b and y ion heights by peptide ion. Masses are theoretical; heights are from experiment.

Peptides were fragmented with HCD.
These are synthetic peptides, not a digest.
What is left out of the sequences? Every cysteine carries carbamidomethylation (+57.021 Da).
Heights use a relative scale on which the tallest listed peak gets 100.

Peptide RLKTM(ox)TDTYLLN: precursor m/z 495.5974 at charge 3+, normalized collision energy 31
133.061	100% [y1]
246.145	19% [y2]
270.192	4% [b2]
374.213	1% [b6++]
398.287	2% [b3]
431.726	35% [b7++]
482.250	10% [b8++]
499.335	1% [b4]
563.782	39% [b9++]
620.324	20% [b10++]
646.370	3% [b5]
676.866	2% [b11++]
747.418	2% [b6]
862.445	10% [b7]
963.493	3% [b8]
1126.556	6% [b9]
1239.640	7% [b10]

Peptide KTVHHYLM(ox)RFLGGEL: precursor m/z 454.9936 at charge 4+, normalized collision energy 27
132.102	100% [y1]
302.172	9% [b5++]
383.703	12% [b6++]
394.878	3% [b9+++]
440.245	8% [b7++]
466.277	13% [b4]
481.596	12% [b11+++]
500.603	22% [b12+++]
519.610	73% [b13+++]
562.624	69% [b14+++]
563.624	7% [y14+++]
603.336	10% [b5]
665.348	9% [b10++]
721.890	8% [b11++]
750.401	7% [b12++]
778.911	35% [b13++]

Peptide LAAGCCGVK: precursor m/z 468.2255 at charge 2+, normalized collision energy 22
147.113	3% [y1]
185.128	55% [b2]
246.181	1% [y2]
256.166	9% [b3]
303.203	1% [y3]
312.136	1% [y5++]
313.187	1% [b4]
340.646	1% [y6++]
376.165	24% [y7++]
411.683	9% [y8++]
463.233	2% [y4]
473.218	1% [b5]
623.264	4% [y5]
633.248	1% [b6]
680.285	24% [y6]
690.270	1% [b7]
751.323	100% [y7]
789.338	2% [b8]
822.360	25% [y8]

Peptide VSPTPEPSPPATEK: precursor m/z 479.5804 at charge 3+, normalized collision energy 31
147.113	45% [y1]
187.108	75% [b2]
276.155	13% [y2]
321.676	19% [y6++]
377.203	14% [y3]
448.240	8% [y4]
526.767	26% [y10++]
545.293	100% [y5]
577.290	8% [y11++]
642.346	23% [y6]
826.430	34% [y8]
1052.526	13% [y10]

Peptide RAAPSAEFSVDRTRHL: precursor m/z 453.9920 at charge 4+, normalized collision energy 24
132.102	1% [y1]
198.621	2% [b4++]
228.142	6% [y5+++]
228.146	6% [b2]
242.137	2% [b5++]
263.658	1% [y4++]
277.656	2% [b6++]
299.183	34% [b3]
328.518	1% [y8+++]
341.709	5% [y5++]
342.177	3% [b7++]
377.540	11% [y9+++]
396.235	1% [b4]
399.222	2% [y6++]
415.711	1% [b8++]
420.555	1% [y10+++]
444.234	6% [y11+++]
448.757	7% [y7++]
483.267	28% [b5]
492.273	47% [y8++]
505.595	5% [y13+++]
508.762	5% [b10++]
526.310	4% [y4]
554.305	32% [b6]
561.289	1% [b15+++]
565.807	100% [y9++]
665.847	26% [y11++]
683.347	13% [b7]
709.363	11% [y12++]

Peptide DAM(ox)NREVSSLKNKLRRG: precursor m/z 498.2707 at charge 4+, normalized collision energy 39
187.071	25% [b2]
232.140	6% [y2]
302.629	3% [b5++]
334.107	4% [b3]
367.150	4% [b6++]
372.235	14% [y6++]
386.907	4% [y10+++]
436.283	23% [y7++]
492.825	22% [y8++]
514.978	10% [y13+++]
536.341	48% [y9++]
552.992	45% [y14+++]
579.857	100% [y10++]
602.004	50% [y15+++]
604.251	6% [b5]
625.683	5% [y16+++]
629.391	15% [y11++]
693.912	15% [y12++]
733.293	12% [b6]

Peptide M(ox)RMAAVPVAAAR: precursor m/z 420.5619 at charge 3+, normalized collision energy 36
175.119	59% [y1]
218.096	6% [b3++]
246.156	3% [y2]
253.614	3% [b4++]
289.133	2% [b5++]
292.679	13% [y6++]
317.193	10% [y3]
388.230	85% [y4]
435.184	10% [b3]
487.299	50% [y5]
506.221	19% [b4]
577.258	37% [b5]
584.352	100% [y6]
676.327	18% [b6]

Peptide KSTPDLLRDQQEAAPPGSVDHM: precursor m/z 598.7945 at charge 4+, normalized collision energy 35
150.058	16% [y1]
159.095	2% [b3++]
216.134	10% [b2]
287.117	22% [y2]
317.182	6% [b3]
321.676	2% [b6++]
371.663	26% [y7++]
378.219	2% [b7++]
402.144	9% [y3]
420.189	100% [y8++]
456.269	2% [b8++]
471.244	9% [b12+++]
501.213	3% [y4]
529.262	10% [b5]
577.812	11% [b10++]
588.245	3% [y5]
641.841	23% [b11++]
642.346	22% [b6]
645.266	16% [y6]
706.362	40% [b12++]
741.881	43% [b13++]
742.319	50% [y7]
777.400	31% [b14++]
839.372	25% [y8]
910.409	2% [y9]
932.455	3% [y17++]
1026.558	3% [b9]

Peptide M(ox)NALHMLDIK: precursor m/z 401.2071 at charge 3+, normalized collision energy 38
147.113	100% [y1]
260.197	96% [y2]
262.086	7% [b2]
333.123	10% [b3]
375.224	11% [y3]
378.707	6% [y6++]
446.207	16% [b4]
488.308	12% [y4]
583.266	3% [b5]
619.348	13% [y5]
756.407	5% [y6]

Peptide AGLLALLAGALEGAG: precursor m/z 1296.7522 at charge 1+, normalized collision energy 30
129.066	1% [b2]
147.076	1% [y2]
204.098	1% [y3]
242.150	19% [b3]
333.140	4% [y4]
355.234	36% [b4]
426.271	100% [b5]
446.225	3% [y5]
517.262	1% [y6]
539.355	84% [b6]
574.283	1% [y7]
645.320	2% [y8]
652.439	23% [b7]
723.476	12% [b8]
758.404	2% [y9]
780.498	18% [b9]
851.535	17% [b10]
871.488	1% [y10]
964.619	2% [b11]
1093.662	1% [b12]
1150.683	1% [b13]
1221.720	1% [b14]

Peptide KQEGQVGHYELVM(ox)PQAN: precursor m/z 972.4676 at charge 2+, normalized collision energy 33
133.061	32% [y1]
204.098	11% [y2]
257.161	12% [b2]
332.156	16% [y3]
386.203	10% [b3]
429.209	100% [y4]
432.720	22% [b8++]
571.283	16% [b5]
578.773	68% [b10++]
635.315	16% [b11++]
670.352	18% [b6]
684.849	11% [b12++]
727.373	25% [b7]
864.432	25% [b8]

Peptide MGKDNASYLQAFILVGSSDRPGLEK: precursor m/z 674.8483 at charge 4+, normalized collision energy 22
147.113	2% [y1]
317.164	2% [b3]
352.655	6% [b7++]
434.187	17% [b8++]
490.729	23% [b9++]
494.757	4% [y9++]
506.616	3% [y14+++]
523.267	20% [y10++]
530.295	3% [y15+++]
543.314	2% [y5]
546.234	13% [b5]
554.758	37% [b10++]
572.801	25% [y11++]
572.981	13% [y16+++]
590.277	28% [b11++]
610.676	14% [y17+++]
617.271	7% [b6]
629.344	46% [y12++]
663.811	12% [b12++]
665.030	6% [y18+++]
685.886	51% [y13++]
694.041	3% [y19+++]
704.303	11% [b7]
720.353	8% [b13++]
759.420	84% [y14++]
776.895	4% [b14++]
794.938	100% [y15++]
826.429	2% [b15++]
855.782	7% [y24+++]
858.968	81% [y16++]
867.367	27% [b8]
898.456	3% [b17++]
915.510	20% [y17++]
980.451	12% [b9]
997.041	7% [y18++]
1045.527	3% [y10]
1108.509	3% [b10]
1179.546	2% [b11]

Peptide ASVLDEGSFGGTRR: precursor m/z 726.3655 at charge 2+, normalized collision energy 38
159.076	16% [b2]
175.119	43% [y1]
258.145	16% [b3]
331.220	1% [y2]
371.229	3% [b4]
390.709	3% [y7++]
419.220	39% [y8++]
483.741	100% [y9++]
486.256	4% [b5]
489.289	2% [y4]
541.255	8% [y10++]
546.311	5% [y5]
597.797	14% [y11++]
647.331	11% [y12++]
690.847	9% [y13++]
693.379	3% [y6]
780.411	3% [y7]
837.433	10% [y8]
966.475	8% [y9]
1020.463	6% [b11]
1081.502	7% [y10]
1194.586	4% [y11]
1277.612	4% [b13]